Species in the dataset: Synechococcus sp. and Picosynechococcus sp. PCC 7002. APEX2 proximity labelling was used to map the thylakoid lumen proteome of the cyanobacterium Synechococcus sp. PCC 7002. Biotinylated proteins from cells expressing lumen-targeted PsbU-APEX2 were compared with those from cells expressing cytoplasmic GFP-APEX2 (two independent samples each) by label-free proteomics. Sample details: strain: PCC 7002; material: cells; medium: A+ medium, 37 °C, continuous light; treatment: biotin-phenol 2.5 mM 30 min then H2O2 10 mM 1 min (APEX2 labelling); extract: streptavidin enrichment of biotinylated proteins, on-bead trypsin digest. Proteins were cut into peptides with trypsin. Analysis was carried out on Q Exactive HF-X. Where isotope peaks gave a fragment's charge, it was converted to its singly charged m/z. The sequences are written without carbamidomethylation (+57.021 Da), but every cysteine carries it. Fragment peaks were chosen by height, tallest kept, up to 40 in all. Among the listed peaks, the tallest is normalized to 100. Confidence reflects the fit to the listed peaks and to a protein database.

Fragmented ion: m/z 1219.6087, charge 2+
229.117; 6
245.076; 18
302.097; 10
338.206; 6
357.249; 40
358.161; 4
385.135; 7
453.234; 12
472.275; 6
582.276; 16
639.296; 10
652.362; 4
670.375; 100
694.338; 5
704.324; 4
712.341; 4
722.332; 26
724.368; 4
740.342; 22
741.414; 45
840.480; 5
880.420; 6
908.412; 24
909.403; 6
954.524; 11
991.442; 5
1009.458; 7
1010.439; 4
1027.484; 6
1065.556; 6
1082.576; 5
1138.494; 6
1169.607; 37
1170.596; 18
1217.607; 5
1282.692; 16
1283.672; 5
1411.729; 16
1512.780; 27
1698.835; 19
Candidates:
- [Gln->pyro-Glu]-QLIDEGTWTEISQNVAPTDPLK	0.99
Formula: C108H168N26O38 | Calculated monoisotopic mass: 2437.2013 Da | Precursor mass error: +0.6 ppm | Backbone bonds with an ion: 16 of 21 | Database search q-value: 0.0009 | Protein match: Acetyl-coenzyme A carboxylase carboxyl transferase subunit beta (accD, B1XKV6) | Protein positions: 70-91 | Neutral mass: 2437.203 Da
Marked peaks: 229.117 = internal ID | 245.076 = internal DE | 302.097 = internal DEG | 338.206 = b3 | 357.249 = y3 | 358.161 = internal IDE | 453.234 = b4 | 472.275 = y4 | 582.276 = b5 | 639.296 = b6 | 652.362 = y6-18 | 670.375 = y6 | 722.332 = b7-18 | 740.342 = b7 | 741.414 = y7 | 840.480 = y8 | 908.412 = b8-18 | 909.403 = b8-17 | 954.524 = y9 | 1009.458 = b9-18 | 1010.439 = b9-17 | 1027.484 = b9 | 1065.556 = y10-17 | 1082.576 = y10 | 1138.494 = b10-18 | 1169.607 = y11 | 1282.692 = y12 | 1411.729 = y13 | 1512.780 = y14